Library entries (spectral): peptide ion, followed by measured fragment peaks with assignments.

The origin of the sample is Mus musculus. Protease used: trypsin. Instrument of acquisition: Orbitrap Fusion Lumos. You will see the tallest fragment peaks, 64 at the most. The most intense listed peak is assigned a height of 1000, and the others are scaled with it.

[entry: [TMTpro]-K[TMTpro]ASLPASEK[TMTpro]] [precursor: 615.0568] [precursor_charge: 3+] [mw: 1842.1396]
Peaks
110.07 = 81, 141.10 = 81, 173.15 = 76, 230.17 = 580, 233.18 = 103,
296.20 = 54, 305.22 = 212 (intact tag), 336.69 = 68, 355.27 = 62, 369.26 = 68 (b1(2+)),
388.29 = 169, 404.78 = 139 (b2(2+)), 434.30 = 153 (y1-NH3), 448.30 = 598 (b3(2+)), 451.32 = 327 (y1),
490.85 = 369, 504.84 = 379 (b4(2+)), 580.37 = 125 (y2), 581.40 = 87, 582.40 = 111,
588.89 = 96 (b6(2+)), 632.40 = 58 (b7(2+)), 652.43 = 65, 653.44 = 103, 667.40 = 378 (y3),
679.37 = 103, 681.37 = 123, 721.47 = 53, 722.46 = 52, 737.53 = 113 (b1),
738.43 = 211 (y4), 739.46 = 114, 740.47 = 148, 769.98 = 61, 817.49 = 78 (y5-H2O),
824.56 = 113, 825.57 = 193, 826.56 = 147, 834.52 = 70, 835.49 = 1000 (y5),
841.52 = 70, 842.02 = 79, 844.02 = 292, 844.52 = 495, 847.54 = 89,
852.55 = 176, 853.56 = 281, 895.59 = 209 (b3), 948.58 = 104 (y6), 980.67 = 108,
1008.67 = 170 (b4), 1020.65 = 56, 1021.64 = 65, 1035.62 = 57 (y7), 1106.65 = 134 (y8),
1384.85 = 61, 1458.88 = 68, 1459.85 = 67, 1514.88 = 52, 1520.85 = 68,
1521.89 = 117, 1530.91 = 274, 1532.92 = 308, 1534.94 = 281
$$$$
ID confidence: 0.99

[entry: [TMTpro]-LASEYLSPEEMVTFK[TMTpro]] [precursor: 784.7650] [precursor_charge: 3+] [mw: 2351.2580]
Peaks
109.98 = 72, 110.07 = 146, 120.08 = 189 (imm(F)), 136.08 = 277 (imm(Y)), 175.12 = 76,
199.11 = 71 (int. PE-CO), 227.10 = 244 (int. PE), 230.17 = 405, 259.09 = 77 (int. EE), 293.12 = 67 (int. EY),
305.22 = 244 (intact tag), 356.15 = 270 (int. PEE), 372.12 = 124, 388.29 = 120, 418.30 = 101 (b1),
429.18 = 91, 443.18 = 74 (int. SPEE), 451.32 = 1000 (y1), 480.23 = 81, 489.34 = 130 (b2),
582.36 = 473, 598.39 = 177 (y2), 623.37 = 73, 653.40 = 133, 699.44 = 330 (y3),
705.41 = 301 (b4), 706.41 = 84, 775.94 = 109, 868.48 = 375 (b5), 981.57 = 136 (b6),
1050.60 = 122 (b7-H2O), 1068.60 = 300 (b7), 1188.46 = 84, 2413.29 = 81
$$$$
ID confidence: 0.99

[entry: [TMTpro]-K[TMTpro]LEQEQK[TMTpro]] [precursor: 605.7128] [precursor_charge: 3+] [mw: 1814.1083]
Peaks
106.93 = 165, 109.57 = 160, 110.07 = 368, 174.94 = 168, 192.91 = 183,
230.17 = 992, 233.18 = 264, 305.22 = 812 (intact tag), 451.32 = 568 (y1), 485.95 = 185,
522.37 = 180, 562.35 = 232 (y2-NH3), 579.38 = 256 (y2), 581.40 = 262, 583.41 = 322,
708.43 = 244 (y3), 815.47 = 184, 822.00 = 291, 825.53 = 229, 827.49 = 238,
830.01 = 481, 830.51 = 1000, 831.50 = 262, 836.48 = 397 (y4), 965.52 = 194 (y5),
1078.62 = 382 (y6), 1081.63 = 253, 1255.68 = 223, 1431.87 = 244, 1486.85 = 265,
1492.84 = 423, 1502.89 = 539, 1504.88 = 862, 1505.92 = 310, 1506.90 = 715,
1782.48 = 194
$$$$
ID confidence: 0.98